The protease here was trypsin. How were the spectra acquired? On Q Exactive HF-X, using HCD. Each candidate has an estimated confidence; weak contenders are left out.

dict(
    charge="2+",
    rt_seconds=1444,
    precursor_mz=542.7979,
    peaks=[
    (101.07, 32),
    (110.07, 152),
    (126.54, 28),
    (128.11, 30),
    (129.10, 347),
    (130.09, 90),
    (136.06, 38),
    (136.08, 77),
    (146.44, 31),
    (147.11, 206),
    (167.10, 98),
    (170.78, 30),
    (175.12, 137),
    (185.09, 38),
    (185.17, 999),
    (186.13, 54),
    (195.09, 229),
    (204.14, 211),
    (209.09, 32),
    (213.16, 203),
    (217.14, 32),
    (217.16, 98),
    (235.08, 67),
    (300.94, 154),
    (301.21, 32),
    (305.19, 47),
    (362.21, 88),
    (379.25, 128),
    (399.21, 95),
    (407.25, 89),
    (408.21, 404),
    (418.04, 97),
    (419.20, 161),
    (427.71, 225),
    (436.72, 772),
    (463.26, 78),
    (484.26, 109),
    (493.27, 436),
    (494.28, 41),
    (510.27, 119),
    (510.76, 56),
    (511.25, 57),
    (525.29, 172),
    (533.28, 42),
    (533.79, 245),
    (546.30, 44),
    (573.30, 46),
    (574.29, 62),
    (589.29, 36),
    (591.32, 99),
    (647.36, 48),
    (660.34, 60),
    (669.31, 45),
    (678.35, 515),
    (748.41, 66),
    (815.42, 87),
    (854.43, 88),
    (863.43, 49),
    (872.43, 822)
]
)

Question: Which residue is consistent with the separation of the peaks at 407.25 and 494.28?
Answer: The gap is 87.03, which matches serine (S), residue mass 87.03.

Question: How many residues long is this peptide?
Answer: The peptide is 11 residues long.

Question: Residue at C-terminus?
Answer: Lysine, written K.

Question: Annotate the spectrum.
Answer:
  147.11 y1+
  204.14 y2+
  305.19 y3+
  362.21 y4+
  463.26 y5+
  591.32 y6+
  678.35 y7+
  815.42 y8+
  408.21 y8++
  872.43 y9+
  436.72 y9++
  493.27 y10++
  213.16 b2+
  407.25 b4+
  494.28 b5+
  129.10 y1-H2O+
  130.09 y1-NH3+
  186.13 y2-H2O+
  573.30 y6-H2O+
  574.29 y6-NH3+
  660.34 y7-H2O+
  399.21 y8-H2O++
  854.43 y9-H2O+
  427.71 y9-H2O++
  484.26 y10-H2O++
  185.17 a2+
  379.25 a4+
  533.79 prec-H2O++
  167.10 int GH-CO
  195.09 int GH
  101.07 imm. Q
  110.07 imm. H

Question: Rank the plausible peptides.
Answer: VIGHSQTGTGK
Conf.: 0.99

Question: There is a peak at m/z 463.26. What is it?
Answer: m/z 463.26 corresponds to y5+, i.e. the last 5 residues (TGTGK), charge 1+.